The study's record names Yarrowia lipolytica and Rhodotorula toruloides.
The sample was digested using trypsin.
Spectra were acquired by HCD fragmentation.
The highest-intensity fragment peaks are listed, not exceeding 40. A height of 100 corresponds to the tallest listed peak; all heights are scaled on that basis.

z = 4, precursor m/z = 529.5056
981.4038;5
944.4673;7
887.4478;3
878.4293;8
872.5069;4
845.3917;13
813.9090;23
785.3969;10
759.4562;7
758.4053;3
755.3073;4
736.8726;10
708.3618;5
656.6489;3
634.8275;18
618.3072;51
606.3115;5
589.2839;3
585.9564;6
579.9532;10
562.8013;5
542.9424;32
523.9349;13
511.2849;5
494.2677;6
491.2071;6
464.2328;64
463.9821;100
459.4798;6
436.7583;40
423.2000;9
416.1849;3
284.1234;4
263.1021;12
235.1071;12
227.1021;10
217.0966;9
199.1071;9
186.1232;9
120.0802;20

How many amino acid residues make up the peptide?
The peptide is 19 residues long.

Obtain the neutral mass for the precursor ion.
2113.993 Da, the result of (m/z minus 1.00728) times 4.

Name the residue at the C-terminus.
R, arginine.

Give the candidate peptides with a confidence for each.
FDPEGPGFGSHDPFRPISR
Conf.: very high

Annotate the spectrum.
m/z 463.9821: y17 4+
m/z 464.2328: y17 4+ isotope
m/z 618.3072: y17 3+
m/z 436.7583: y7 2+
m/z 542.9424: y15 3+
m/z 813.9090: y15 2+
m/z 120.0802: Imm-F
m/z 634.8275: y11 2+
m/z 523.9349: y14 3+
m/z 263.1021: b2
m/z 235.1071: a2
m/z 785.3969: y14 2+
m/z 736.8726: y13 2+
m/z 227.1021: internal PE
m/z 199.1071: internal PE-CO
m/z 878.4293: y16 2+
m/z 585.9564: y16 3+
m/z 494.2677: y8 2+
m/z 606.3115: y10 2+
m/z 708.3618: y12 2+
m/z 562.8013: y9 2+
m/z 284.1234: internal PEG
m/z 872.5069: y7
m/z 656.6489: y18 3+